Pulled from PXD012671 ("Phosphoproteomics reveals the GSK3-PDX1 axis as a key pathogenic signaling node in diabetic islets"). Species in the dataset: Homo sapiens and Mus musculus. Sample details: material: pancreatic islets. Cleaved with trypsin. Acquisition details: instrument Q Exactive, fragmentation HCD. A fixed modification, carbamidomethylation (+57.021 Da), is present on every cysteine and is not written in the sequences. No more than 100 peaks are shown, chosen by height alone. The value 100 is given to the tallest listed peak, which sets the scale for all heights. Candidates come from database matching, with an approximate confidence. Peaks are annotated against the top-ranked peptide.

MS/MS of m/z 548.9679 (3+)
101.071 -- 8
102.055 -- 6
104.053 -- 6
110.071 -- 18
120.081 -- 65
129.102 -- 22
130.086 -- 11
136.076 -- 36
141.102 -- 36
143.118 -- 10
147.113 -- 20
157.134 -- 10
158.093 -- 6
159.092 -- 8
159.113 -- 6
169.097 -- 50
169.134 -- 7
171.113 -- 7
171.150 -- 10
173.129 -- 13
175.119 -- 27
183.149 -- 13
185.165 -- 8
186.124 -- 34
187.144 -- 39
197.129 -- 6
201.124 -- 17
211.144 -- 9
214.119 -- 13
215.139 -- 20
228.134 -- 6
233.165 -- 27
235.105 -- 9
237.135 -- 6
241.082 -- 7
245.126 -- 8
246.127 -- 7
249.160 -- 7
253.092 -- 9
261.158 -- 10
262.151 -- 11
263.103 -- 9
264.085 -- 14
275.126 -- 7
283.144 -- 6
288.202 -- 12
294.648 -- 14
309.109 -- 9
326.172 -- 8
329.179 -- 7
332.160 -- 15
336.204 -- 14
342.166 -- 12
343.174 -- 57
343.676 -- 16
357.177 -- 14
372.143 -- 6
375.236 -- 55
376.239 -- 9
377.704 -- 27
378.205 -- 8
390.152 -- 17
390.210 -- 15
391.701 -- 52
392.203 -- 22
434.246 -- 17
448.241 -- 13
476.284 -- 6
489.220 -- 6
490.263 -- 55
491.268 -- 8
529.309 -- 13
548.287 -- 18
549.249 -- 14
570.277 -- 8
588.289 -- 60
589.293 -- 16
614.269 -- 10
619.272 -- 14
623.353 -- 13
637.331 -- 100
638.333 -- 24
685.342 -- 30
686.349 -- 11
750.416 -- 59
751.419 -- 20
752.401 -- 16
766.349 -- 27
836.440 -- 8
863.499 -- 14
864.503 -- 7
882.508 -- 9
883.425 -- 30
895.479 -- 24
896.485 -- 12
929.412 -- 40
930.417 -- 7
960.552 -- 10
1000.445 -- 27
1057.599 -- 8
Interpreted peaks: y5 at 637.331, Imm-F at 120.081, b5 at 588.289, y6 at 750.416, b6++ at 343.174, y4 at 490.263, y3 at 375.236, b7++ at 391.701, b6 at 685.342, y1 at 175.119, int(LF-CO) at 233.165, y5 iso1 at 638.333, b8 at 895.479, b7++ iso1 at 392.203, y6 iso1 at 751.419, Imm-H at 110.071, int(HHD) at 390.152, int(LS) at 201.124, b6++ iso1 at 343.676, b5 iso1 at 589.293, b5++ at 294.648, y7 at 863.499, b3 at 336.204, int(LS-CO) at 173.129, b8++ at 448.241, y9++ at 529.309, int(PL-CO) at 183.149, b8 iso1 at 896.485, y2 at 262.151, b6 iso1 at 686.349, int(LF) at 261.158, a2 at 171.150, y8 at 960.552, int(PL) at 211.144, y3 iso1 at 376.239, int(FD) at 263.103, int(HD) at 253.092, y4 iso1 at 491.268, y2-NH3 at 245.126, b5-H2O at 570.277, y9 at 1057.599, int(HH) at 275.126, y7 iso1 at 864.503, int(VHHD) at 489.220, y1-NH3 at 158.093, b4++ at 237.135
Best match: VVHHDPPLLFDLSR
Chance of being right: 99%
Modifications: none
Elemental formula: C76H117N21O20
Calculated monoisotopic mass: 1643.8784 Da
Precursor mass error: +2.1 ppm
Explained intensity: 56%
Residues whose order the peaks leave open: V1-H3